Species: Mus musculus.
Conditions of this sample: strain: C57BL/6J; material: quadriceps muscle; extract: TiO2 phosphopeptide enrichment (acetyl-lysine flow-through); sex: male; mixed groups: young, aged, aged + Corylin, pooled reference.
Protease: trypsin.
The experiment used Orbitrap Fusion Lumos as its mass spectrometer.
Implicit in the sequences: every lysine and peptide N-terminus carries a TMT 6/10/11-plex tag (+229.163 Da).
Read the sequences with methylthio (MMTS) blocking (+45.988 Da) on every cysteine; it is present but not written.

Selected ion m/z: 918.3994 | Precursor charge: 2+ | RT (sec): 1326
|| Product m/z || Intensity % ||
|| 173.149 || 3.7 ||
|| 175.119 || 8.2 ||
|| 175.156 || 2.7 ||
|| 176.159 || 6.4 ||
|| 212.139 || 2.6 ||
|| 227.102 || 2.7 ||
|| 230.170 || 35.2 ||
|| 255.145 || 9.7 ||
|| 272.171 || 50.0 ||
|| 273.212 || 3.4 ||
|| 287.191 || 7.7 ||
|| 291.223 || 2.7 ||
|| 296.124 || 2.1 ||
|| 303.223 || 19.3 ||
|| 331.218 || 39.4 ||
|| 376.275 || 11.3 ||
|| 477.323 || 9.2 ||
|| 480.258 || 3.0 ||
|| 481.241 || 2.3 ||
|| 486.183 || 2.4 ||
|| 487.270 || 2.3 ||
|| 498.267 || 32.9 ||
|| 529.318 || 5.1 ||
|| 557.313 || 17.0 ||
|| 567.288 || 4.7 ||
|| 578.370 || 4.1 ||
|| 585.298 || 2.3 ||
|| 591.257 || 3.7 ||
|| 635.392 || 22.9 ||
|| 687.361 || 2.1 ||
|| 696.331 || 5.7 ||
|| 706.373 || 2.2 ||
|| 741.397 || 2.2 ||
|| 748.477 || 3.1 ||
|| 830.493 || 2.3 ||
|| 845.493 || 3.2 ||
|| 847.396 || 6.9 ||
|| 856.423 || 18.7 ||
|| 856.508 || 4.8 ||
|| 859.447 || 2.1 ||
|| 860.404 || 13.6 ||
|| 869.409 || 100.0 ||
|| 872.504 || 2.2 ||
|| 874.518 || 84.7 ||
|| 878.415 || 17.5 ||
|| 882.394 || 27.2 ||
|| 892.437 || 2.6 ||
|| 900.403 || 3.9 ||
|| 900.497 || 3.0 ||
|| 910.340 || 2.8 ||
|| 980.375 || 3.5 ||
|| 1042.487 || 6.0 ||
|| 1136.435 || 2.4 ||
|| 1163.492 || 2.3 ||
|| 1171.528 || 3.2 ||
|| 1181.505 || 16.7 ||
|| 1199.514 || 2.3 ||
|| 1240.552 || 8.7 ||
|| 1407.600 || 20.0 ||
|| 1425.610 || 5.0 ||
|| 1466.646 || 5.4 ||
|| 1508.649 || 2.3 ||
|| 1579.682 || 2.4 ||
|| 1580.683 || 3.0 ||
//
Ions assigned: 175.119 -> y1; 227.102 -> int PE; 230.170 -> cleaved tag; 255.145 -> y2-NH3; 272.171 -> y2; 303.223 -> a1; 331.218 -> b1; 480.258 -> y4-H2O; 481.241 -> y4-NH3; 486.183 -> int PSDGE; 498.267 -> y4; 529.318 -> a3; 557.313 -> b3; 567.288 -> y5-H3PO4; 591.257 -> y11-H3PO4++; 696.331 -> y6-H3PO4; 741.397 -> b5; 856.423 -> b6; 869.409 -> parent-H3PO4++; 882.394 -> y8-H3PO4; 980.375 -> y8; 1042.487 -> b8; 1171.528 -> b9; 1181.505 -> y11-H3PO4; 1240.552 -> b10-H3PO4; 1407.600 -> y13-H3PO4; 1466.646 -> b12-H3PO4
Sequence: TPEPSDGEES(ph)PEPR
How sure: high
Modified residues: phosphorylation on S10; Share of listed intensity explained: 64%; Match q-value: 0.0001; Protein: Serine/threonine/tyrosine-interacting-like protein 2 (Styxl2, Q148W8); Position in protein: 1025-1038; Species: Mus musculus; Measured neutral mass: 1834.784 Da; Residues whose order the peaks leave open: P2-E3, P4-S5, G7-E8, P11-E12